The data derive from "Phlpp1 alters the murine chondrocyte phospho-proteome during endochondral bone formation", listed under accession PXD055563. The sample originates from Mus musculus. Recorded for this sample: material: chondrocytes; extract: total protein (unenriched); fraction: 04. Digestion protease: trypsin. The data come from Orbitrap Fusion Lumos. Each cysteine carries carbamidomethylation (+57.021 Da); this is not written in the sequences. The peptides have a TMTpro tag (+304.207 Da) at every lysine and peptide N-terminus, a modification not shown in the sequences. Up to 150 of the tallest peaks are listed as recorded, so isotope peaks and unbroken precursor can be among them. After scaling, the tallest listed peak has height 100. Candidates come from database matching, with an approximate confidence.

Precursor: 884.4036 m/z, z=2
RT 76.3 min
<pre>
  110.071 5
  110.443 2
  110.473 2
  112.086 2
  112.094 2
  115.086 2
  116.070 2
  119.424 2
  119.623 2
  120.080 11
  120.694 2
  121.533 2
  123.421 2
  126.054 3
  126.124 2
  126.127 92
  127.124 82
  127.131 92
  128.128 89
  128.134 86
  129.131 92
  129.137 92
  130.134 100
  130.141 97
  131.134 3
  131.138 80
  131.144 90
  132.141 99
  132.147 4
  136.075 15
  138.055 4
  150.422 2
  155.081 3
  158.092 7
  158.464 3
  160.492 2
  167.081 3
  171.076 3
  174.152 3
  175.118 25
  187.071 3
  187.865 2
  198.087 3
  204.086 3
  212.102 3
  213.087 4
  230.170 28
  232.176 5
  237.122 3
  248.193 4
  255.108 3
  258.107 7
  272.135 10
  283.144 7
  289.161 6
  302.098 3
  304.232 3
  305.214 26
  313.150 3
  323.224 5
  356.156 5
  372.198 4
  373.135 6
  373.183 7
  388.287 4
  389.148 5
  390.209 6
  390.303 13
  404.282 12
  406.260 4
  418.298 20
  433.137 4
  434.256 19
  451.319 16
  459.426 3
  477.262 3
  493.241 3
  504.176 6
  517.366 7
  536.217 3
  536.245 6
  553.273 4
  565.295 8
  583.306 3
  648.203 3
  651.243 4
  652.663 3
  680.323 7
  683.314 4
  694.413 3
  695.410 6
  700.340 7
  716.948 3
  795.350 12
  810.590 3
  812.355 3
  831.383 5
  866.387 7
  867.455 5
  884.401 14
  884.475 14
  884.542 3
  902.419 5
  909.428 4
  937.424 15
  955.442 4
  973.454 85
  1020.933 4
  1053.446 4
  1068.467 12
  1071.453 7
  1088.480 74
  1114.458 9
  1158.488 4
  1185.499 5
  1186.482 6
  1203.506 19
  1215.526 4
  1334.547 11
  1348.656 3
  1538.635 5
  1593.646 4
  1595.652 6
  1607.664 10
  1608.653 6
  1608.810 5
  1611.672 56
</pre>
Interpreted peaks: 130.13 is tag reporter | 132.14 is tag reporter | 130.14 is tag reporter | 127.13 is tag reporter | 126.13 is tag reporter | 129.13 is tag reporter | 129.14 is tag reporter | 131.14 is tag reporter | 128.13 is tag reporter | 128.13 is tag reporter | 973.45 is y8+ | 127.12 is tag reporter | 131.14 is tag reporter | 1088.48 is y9+ | 305.21 is cleaved tag | 175.12 is y1+ | 434.26 is b1+ | 1203.51 is y10+ | 937.42 is b6+ | 136.08 is imm. Y | 884.40 is prec++ | 795.35 is b4+ | 1068.47 is b7+ | 120.08 is imm. F | 1334.55 is y11+ | 272.14 is y2-NH3+ | 565.30 is b2+ | 158.09 is y1-NH3+ | 700.34 is y5+ | 258.11 is internal-DAA | 680.32 is b3+ | 866.39 is b5+ | 373.18 is y3-NH3+ | 1071.45 is y9-NH3+ | 289.16 is y2+ | 373.14 is internal-N(deam)DAA | 536.25 is y4-NH3+ | 1186.48 is y10-NH3+ | 390.21 is y3+ | 1185.50 is y10-H2O+ | 389.15 is internal-DAAM | 902.42 is y7+ | 831.38 is y6+ | 406.26 is a1+ | 909.43 is a6+ | 553.27 is y4+ | 955.44 is y8-H2O+ | 372.20 is y3-H2O+ | 1215.53 is b8+ | 683.31 is y5-NH3+ | 132.15 is tag reporter | 433.14 is internal-MN(deam)DA | 187.07 is internal-DA | 302.10 is internal-N(deam)DA | 131.13 is tag reporter | 126.12 is tag reporter | 112.09 is imm. R-NH3
Suggested sequence: EMN(deam)DAAMFYTNR
ID confidence: 99%
Chemical formula: C69[13C]7H115N17[15N]2O25S2 | Bonds covered: 11 of 11 | From protein: Adenylyl cyclase-associated protein 1 (Cap1, P40124) | Species: Mus musculus | Measured neutral mass: 1766.793 Da